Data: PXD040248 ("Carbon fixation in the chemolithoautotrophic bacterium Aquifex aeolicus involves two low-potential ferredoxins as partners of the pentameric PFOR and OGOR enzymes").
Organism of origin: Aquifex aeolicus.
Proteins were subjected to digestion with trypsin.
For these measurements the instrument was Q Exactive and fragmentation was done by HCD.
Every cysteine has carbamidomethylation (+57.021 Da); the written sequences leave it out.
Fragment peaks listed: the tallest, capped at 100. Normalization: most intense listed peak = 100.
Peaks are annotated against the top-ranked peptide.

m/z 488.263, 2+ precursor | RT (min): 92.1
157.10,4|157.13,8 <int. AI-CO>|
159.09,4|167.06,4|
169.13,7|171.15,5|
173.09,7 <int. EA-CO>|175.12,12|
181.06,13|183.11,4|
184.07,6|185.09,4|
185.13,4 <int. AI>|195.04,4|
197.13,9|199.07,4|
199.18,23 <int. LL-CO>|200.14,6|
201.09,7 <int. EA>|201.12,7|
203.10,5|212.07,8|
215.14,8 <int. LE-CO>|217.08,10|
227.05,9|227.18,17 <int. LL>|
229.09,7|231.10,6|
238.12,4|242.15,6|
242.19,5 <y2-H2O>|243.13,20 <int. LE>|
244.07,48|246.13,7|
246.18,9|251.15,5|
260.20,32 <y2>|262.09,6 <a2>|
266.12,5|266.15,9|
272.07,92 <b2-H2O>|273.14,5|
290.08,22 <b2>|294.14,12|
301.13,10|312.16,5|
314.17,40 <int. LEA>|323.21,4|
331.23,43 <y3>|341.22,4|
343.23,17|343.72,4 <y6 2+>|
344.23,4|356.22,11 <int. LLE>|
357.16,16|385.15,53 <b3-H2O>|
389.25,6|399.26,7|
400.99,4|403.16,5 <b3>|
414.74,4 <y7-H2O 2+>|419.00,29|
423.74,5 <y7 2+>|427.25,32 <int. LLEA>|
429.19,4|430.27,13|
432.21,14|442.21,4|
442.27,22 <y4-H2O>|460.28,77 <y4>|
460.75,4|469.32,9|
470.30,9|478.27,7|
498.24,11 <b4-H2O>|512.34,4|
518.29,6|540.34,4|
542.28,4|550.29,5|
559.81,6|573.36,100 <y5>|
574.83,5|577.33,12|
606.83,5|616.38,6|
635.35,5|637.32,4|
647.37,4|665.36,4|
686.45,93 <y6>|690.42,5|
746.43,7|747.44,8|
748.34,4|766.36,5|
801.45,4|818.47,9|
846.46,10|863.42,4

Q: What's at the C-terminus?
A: Lysine, K.

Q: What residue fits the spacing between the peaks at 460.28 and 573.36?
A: Between the peaks lies a gap of 113.08, matching leucine or isoleucine (L/I), for which the residue mass is 113.08.

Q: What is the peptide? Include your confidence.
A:
  ECLLEAIK - 99%